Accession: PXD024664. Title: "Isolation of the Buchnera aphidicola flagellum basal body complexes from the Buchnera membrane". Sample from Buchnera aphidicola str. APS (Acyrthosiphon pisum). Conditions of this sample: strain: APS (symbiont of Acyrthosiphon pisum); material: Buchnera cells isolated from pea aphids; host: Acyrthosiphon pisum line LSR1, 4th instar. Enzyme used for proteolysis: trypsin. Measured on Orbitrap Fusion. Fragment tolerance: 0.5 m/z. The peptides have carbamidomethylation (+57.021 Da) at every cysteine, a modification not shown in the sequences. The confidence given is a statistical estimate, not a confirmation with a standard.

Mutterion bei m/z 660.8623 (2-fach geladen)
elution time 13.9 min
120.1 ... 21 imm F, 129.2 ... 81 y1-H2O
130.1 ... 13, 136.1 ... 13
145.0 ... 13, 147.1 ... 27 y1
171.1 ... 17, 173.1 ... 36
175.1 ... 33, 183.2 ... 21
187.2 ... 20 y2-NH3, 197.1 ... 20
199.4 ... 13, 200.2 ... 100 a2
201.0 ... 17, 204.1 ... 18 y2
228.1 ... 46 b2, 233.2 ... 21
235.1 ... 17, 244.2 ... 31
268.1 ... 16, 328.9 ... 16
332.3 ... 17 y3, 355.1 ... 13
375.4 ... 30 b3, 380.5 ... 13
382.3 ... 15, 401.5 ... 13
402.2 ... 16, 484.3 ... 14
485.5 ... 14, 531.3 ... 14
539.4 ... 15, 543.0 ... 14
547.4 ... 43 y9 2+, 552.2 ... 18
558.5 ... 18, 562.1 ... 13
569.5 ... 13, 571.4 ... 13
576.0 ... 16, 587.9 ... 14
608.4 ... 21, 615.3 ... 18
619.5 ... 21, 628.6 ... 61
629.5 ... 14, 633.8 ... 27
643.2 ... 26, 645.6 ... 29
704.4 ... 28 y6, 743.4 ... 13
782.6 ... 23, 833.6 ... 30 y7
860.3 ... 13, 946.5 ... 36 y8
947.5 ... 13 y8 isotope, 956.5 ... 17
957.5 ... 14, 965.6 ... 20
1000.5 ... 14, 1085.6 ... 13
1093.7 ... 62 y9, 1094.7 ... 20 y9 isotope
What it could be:
- NIFIEKDEKGK (firm)
Modifications: none; Chemical formula: C59H97N15O19; Theoretical neutral mass: 1319.7085 Da; Precursor error: +1.2 ppm; Bond coverage: 7 of 10; From protein: 6-phosphogluconate dehydrogenase, decarboxylating (gnd, P57208); Location: 236-246; Observed mass: 1319.710 Da; Order not shown by the fragments: N1-I2, K6-E8